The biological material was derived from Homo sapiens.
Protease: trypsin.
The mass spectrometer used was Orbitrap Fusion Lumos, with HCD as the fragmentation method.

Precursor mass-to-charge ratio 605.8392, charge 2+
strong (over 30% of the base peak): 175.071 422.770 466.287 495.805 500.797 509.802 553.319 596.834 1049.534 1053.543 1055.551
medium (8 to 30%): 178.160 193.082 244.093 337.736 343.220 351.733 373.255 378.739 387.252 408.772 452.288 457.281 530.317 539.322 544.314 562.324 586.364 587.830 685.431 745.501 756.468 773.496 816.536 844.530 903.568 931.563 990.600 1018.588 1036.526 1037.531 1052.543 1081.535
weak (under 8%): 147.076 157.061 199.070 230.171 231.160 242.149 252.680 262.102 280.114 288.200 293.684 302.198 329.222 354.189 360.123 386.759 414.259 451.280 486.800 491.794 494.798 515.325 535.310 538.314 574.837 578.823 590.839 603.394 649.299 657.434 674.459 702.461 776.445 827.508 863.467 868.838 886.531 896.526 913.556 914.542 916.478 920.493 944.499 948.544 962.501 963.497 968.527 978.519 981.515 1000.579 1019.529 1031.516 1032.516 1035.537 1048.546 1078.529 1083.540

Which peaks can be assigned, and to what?
175.071 (y2-H2O); 193.082 (y2); 242.149 (AAV internal); 262.102 (y3-H2O); 280.114 (y3); 378.739 (b5-NH3 2+); 387.252 (b5 2+); 414.259 (b6-NH3 2+); 422.770 (b6 2+); 457.281 (b7-H2O 2+); 466.287 (b7 2+); 500.797 (b8-H2O 2+); 509.802 (b8 2+); 515.325 (b2-NH3); 544.314 (b9-H2O 2+); 553.319 (b9 2+); 586.364 (b3-NH3); 596.834 (parent-H2O 2+); 603.394 (b3); 674.459 (a4); 685.431 (b4-NH3); 702.461 (b4); 745.501 (a5); 756.468 (b5-NH3); 773.496 (b5); 816.536 (a6); 827.508 (b6-NH3); 844.530 (b6); 903.568 (a7); 913.556 (b7-H2O); 914.542 (b7-NH3); 931.563 (b7); 990.600 (a8); 1000.579 (b8-H2O); 1018.588 (b8)

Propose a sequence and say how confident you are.
(tmtpro)-RAAVAASSSS 99%

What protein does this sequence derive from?
Large ribosomal subunit protein eL37 (RPL37, P61927), residues 88 to 97.

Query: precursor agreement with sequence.
The expected m/z is 605.8392, making the error 0.0 ppm.